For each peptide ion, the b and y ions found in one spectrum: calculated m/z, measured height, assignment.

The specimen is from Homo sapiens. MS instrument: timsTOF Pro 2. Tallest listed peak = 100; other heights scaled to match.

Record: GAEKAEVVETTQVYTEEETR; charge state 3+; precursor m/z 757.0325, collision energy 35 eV
mz: 386.203 y: 34 label: b4
mz: 457.235 y: 61 label: b9(2+)
mz: 457.241 y: 33 label: b5
mz: 577.770 y: 30 label: y9(2+)
mz: 586.283 y: 10 label: b6
mz: 663.294 y: 82 label: y5
mz: 743.339 y: 12 label: y12(2+)
mz: 784.420 y: 22 label: b8
mz: 842.407 y: 90 label: y14(2+)
mz: 868.423 y: 90 label: b16(2+)
mz: 906.929 y: 56 label: y15(2+)
mz: 942.447 y: 100 label: y16(2+)

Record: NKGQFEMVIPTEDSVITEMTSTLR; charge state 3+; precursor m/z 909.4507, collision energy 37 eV
mz: 389.251 y: 69 label: y3
mz: 467.726 y: 60 label: b8(2+)
mz: 476.283 y: 14 label: y4
mz: 524.268 y: 33 label: b9(2+)
mz: 577.330 y: 29 label: y5
mz: 708.371 y: 39 label: y6
mz: 788.869 y: 32 label: b14(2+)
mz: 835.377 y: 11 label: b7
mz: 838.403 y: 99 label: b15(2+)
mz: 840.411 y: 47 label: y15(2+)
mz: 894.945 y: 51 label: b16(2+)
mz: 934.445 y: 32 label: b8
mz: 938.461 y: 38 label: y8
mz: 946.488 y: 43 label: y17(2+)
mz: 1047.529 y: 47 label: b9
mz: 1051.545 y: 32 label: y9
mz: 1126.035 y: 33 label: b20(2+)
mz: 1144.582 y: 100 label: b10
mz: 1237.646 y: 36 label: y11
mz: 1352.673 y: 26 label: y12
mz: 1675.800 y: 53 label: b15
mz: 1679.816 y: 50 label: y15

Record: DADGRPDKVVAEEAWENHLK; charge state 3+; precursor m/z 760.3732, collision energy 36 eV
mz: 320.674 y: 39 label: y5(2+)
mz: 397.256 y: 48 label: y3
mz: 428.201 y: 48 label: b8(2+)
mz: 477.736 y: 28 label: b9(2+)
mz: 511.299 y: 75 label: y4
mz: 515.221 y: 27 label: b5
mz: 527.270 y: 67 label: b10(2+)
mz: 562.788 y: 11 label: b11(2+)
mz: 627.310 y: 100 label: b12(2+)
mz: 640.341 y: 25 label: y5
mz: 691.831 y: 27 label: b13(2+)
mz: 727.350 y: 10 label: b14(2+)
mz: 826.421 y: 41 label: y6
mz: 855.396 y: 12 label: b8
mz: 897.458 y: 32 label: y7
mz: 954.464 y: 11 label: b9
mz: 989.511 y: 48 label: y17(2+)
mz: 1026.500 y: 26 label: y8
mz: 1047.024 y: 12 label: y18(2+)
mz: 1053.532 y: 37 label: b10
mz: 1155.543 y: 32 label: y9
mz: 1226.580 y: 60 label: y10

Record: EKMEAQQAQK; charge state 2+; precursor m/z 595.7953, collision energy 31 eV
mz: 258.145 y: 20 label: b2
mz: 275.171 y: 44 label: y2
mz: 346.208 y: 66 label: y3
mz: 389.185 y: 70 label: b3
mz: 474.267 y: 100 label: y4
mz: 518.228 y: 22 label: b4
mz: 589.265 y: 32 label: b5
mz: 602.326 y: 68 label: y5
mz: 673.363 y: 39 label: y6
mz: 802.405 y: 33 label: y7
mz: 916.419 y: 48 label: b8
mz: 933.446 y: 47 label: y8
mz: 1044.478 y: 12 label: b9

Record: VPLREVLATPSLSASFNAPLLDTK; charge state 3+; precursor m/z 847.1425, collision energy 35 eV
mz: 298.182 y: 17 label: b5(2+)
mz: 363.187 y: 45 label: y3
mz: 439.777 y: 48 label: b8(2+)
mz: 476.271 y: 73 label: y4
mz: 490.300 y: 36 label: b9(2+)
mz: 509.782 y: 46 label: y9(2+)
mz: 538.827 y: 26 label: b10(2+)
mz: 553.298 y: 42 label: y10(2+)
mz: 582.343 y: 42 label: b11(2+)
mz: 589.356 y: 16 label: y5
mz: 595.356 y: 50 label: b5
mz: 632.333 y: 50 label: y12(2+)
mz: 638.885 y: 43 label: b12(2+)
mz: 682.401 y: 23 label: b13(2+)
mz: 686.408 y: 60 label: y6
mz: 688.875 y: 33 label: y13(2+)
mz: 694.425 y: 17 label: b6
mz: 717.919 y: 33 label: b14(2+)
mz: 757.445 y: 86 label: y7
mz: 761.435 y: 20 label: b15(2+)
mz: 780.917 y: 61 label: y15(2+)
mz: 807.509 y: 9 label: b7
mz: 831.441 y: 33 label: y16(2+)
mz: 834.970 y: 21 label: b16(2+)
mz: 871.488 y: 73 label: y8
mz: 878.546 y: 39 label: b8
mz: 923.501 y: 8 label: y18(2+)
mz: 927.510 y: 68 label: b18(2+)
mz: 979.594 y: 100 label: b9
mz: 1018.557 y: 25 label: y9
mz: 1032.578 y: 8 label: b20(2+)
mz: 1105.589 y: 52 label: y10
mz: 1146.634 y: 8 label: b22(2+)
mz: 1163.678 y: 9 label: b11
mz: 1176.626 y: 28 label: y11
mz: 1197.157 y: 24 label: b23(2+)
mz: 1263.658 y: 10 label: y12
mz: 1276.762 y: 45 label: b12
mz: 1363.794 y: 8 label: b13
mz: 1376.742 y: 8 label: y13
mz: 1434.832 y: 17 label: b14
mz: 1560.827 y: 32 label: y15

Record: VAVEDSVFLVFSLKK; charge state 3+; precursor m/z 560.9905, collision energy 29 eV
mz: 171.113 y: 52 label: b2
mz: 388.292 y: 89 label: y3
mz: 475.324 y: 100 label: y4
mz: 491.310 y: 45 label: y8(2+)
mz: 622.392 y: 59 label: y5
mz: 706.395 y: 79 label: y12(2+)
mz: 721.461 y: 100 label: y6
mz: 755.929 y: 77 label: y13(2+)
mz: 834.545 y: 39 label: y7
mz: 960.504 y: 82 label: b9
mz: 981.613 y: 75 label: y8
mz: 1080.682 y: 80 label: y9
mz: 1167.714 y: 59 label: y10
mz: 1282.741 y: 20 label: y11

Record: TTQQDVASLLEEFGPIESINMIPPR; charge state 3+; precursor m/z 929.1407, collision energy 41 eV
mz: 369.224 y: 100 label: y3
mz: 482.309 y: 57 label: y4
mz: 574.247 y: 59 label: b5
mz: 613.349 y: 43 label: y5
mz: 633.847 y: 52 label: y11(2+)
mz: 673.315 y: 51 label: b6
mz: 831.384 y: 68 label: b8
mz: 927.508 y: 41 label: y8
mz: 944.468 y: 16 label: b9
mz: 1056.551 y: 36 label: y9
mz: 1169.635 y: 40 label: y10
mz: 1315.638 y: 16 label: b12
mz: 1323.709 y: 41 label: y12
mz: 1599.820 y: 40 label: y14

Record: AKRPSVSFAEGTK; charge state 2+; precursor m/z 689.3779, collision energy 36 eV
mz: 305.182 y: 34 label: y3
mz: 356.240 y: 52 label: b3
mz: 434.225 y: 78 label: y4
mz: 505.262 y: 92 label: y5
mz: 639.394 y: 92 label: b6
mz: 652.330 y: 100 label: y6
mz: 944.531 y: 63 label: b9
mz: 1073.574 y: 52 label: b10
mz: 1231.643 y: 22 label: b12

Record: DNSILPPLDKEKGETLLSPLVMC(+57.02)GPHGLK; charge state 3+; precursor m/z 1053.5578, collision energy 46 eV
mz: 317.109 y: 42 label: b3
mz: 430.193 y: 64 label: b4
mz: 543.277 y: 14 label: b5
mz: 604.818 y: 96 label: y11(2+)
mz: 648.334 y: 15 label: y12(2+)
mz: 704.876 y: 67 label: y13(2+)
mz: 768.382 y: 72 label: y7
mz: 819.423 y: 97 label: b15(2+)
mz: 932.507 y: 75 label: b17(2+)
mz: 976.023 y: 33 label: b18(2+)
mz: 1111.575 y: 15 label: y10
mz: 1208.628 y: 14 label: y11
mz: 1295.660 y: 60 label: y12
mz: 1308.698 y: 100 label: y24(2+)
mz: 1365.240 y: 97 label: y25(2+)
mz: 1408.744 y: 17 label: y13
mz: 1521.828 y: 14 label: y14

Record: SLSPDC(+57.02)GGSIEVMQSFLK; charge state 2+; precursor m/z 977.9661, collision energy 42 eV
mz: 260.197 y: 53 label: y2
mz: 494.297 y: 46 label: y4
mz: 622.356 y: 47 label: y5
mz: 660.266 y: 73 label: b6
mz: 753.396 y: 100 label: y6
mz: 774.309 y: 39 label: b8
mz: 852.465 y: 20 label: y7
mz: 974.425 y: 20 label: b10
mz: 981.507 y: 71 label: y8
mz: 1094.591 y: 81 label: y9
mz: 1103.467 y: 36 label: b11
mz: 1181.623 y: 36 label: y10
mz: 1202.536 y: 37 label: b12
mz: 1295.666 y: 56 label: y12
mz: 1455.697 y: 37 label: y13
mz: 1548.667 y: 19 label: b15
mz: 1570.724 y: 37 label: y14

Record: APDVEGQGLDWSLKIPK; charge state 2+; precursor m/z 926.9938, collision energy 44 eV
mz: 244.166 y: 93 label: y2
mz: 284.124 y: 68 label: b3
mz: 357.250 y: 44 label: y3
mz: 383.193 y: 93 label: b4
mz: 485.345 y: 81 label: y4
mz: 512.235 y: 98 label: b5
mz: 598.429 y: 18 label: y5
mz: 685.461 y: 82 label: y6
mz: 697.315 y: 86 label: b7
mz: 754.337 y: 18 label: b8
mz: 867.421 y: 63 label: b9
mz: 871.540 y: 75 label: y7
mz: 982.448 y: 75 label: b10
mz: 986.567 y: 40 label: y8
mz: 1099.651 y: 37 label: y9
mz: 1156.672 y: 37 label: y10
mz: 1168.527 y: 46 label: b11
mz: 1255.559 y: 88 label: b12
mz: 1284.731 y: 19 label: y11
mz: 1341.753 y: 21 label: y12
mz: 1368.643 y: 77 label: b13
mz: 1470.795 y: 54 label: y13
mz: 1496.738 y: 65 label: b14
mz: 1569.864 y: 100 label: y14
mz: 1609.822 y: 70 label: b15